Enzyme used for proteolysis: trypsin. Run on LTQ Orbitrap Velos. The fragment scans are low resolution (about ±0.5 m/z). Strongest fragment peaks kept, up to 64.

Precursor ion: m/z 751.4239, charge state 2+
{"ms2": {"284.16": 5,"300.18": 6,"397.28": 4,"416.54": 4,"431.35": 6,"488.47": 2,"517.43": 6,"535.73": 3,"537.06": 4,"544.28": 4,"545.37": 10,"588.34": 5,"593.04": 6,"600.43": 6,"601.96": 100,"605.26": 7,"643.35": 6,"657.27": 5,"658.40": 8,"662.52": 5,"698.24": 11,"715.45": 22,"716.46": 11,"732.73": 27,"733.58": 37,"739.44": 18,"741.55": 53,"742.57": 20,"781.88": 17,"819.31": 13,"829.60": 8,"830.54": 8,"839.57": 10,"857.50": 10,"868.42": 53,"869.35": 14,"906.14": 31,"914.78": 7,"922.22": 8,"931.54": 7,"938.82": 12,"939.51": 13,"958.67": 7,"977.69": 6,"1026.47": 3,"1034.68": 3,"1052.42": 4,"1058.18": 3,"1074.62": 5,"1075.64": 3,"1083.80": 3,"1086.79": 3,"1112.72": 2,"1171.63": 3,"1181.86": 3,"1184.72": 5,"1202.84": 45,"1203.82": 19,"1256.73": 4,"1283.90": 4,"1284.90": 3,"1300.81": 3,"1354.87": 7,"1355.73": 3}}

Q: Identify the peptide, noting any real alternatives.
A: LWPFVAEAATAVVK (confident)

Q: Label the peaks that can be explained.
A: 300.18 -> b2+, 397.28 -> b3+, 517.43 -> y5+, 544.28 -> b4+, 588.34 -> y6+, 601.96 -> y12++, 643.35 -> b5+, 958.67 -> y10+, 1184.72 -> y12-H2O+, 1202.84 -> y12+, 1203.82 -> y12+ 13C, 1256.73 -> b12+

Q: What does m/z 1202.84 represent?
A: m/z 1202.84 is identified as y12+, representing the last 12 residues (PFVAEAATAVVK), charge 1+.

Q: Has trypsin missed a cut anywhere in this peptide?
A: The peptide contains none.